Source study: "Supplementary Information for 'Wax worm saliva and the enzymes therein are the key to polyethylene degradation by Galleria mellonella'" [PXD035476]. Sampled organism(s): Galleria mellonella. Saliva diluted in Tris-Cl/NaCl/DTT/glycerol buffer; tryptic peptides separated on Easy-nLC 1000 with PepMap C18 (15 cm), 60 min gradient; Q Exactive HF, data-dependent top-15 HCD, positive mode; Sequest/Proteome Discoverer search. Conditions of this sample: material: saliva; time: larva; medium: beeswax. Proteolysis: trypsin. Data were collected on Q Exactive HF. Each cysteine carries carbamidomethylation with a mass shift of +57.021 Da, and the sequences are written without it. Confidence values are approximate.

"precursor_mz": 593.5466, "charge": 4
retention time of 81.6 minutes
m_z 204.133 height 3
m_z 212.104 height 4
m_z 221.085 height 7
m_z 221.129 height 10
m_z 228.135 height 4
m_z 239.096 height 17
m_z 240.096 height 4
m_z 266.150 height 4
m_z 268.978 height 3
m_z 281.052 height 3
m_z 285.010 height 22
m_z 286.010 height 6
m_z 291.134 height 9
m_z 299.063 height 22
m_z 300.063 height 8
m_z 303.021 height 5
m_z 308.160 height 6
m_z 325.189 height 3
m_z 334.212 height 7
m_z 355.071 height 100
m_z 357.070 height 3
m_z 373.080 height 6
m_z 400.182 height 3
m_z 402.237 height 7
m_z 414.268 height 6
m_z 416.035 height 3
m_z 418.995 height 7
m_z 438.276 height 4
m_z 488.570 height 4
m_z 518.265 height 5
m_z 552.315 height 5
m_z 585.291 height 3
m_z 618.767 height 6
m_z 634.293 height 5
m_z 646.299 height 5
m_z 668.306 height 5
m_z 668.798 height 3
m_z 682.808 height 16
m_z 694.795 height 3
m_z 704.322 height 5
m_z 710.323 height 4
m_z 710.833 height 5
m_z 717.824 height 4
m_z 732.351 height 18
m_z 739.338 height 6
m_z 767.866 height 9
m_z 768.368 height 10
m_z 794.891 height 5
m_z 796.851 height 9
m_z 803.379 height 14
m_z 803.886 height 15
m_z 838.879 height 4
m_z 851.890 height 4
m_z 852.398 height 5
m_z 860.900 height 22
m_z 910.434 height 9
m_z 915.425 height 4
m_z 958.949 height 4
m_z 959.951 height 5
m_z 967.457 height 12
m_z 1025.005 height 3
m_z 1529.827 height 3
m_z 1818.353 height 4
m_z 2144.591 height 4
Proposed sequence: unknown
Observed mass: 2370.157 Da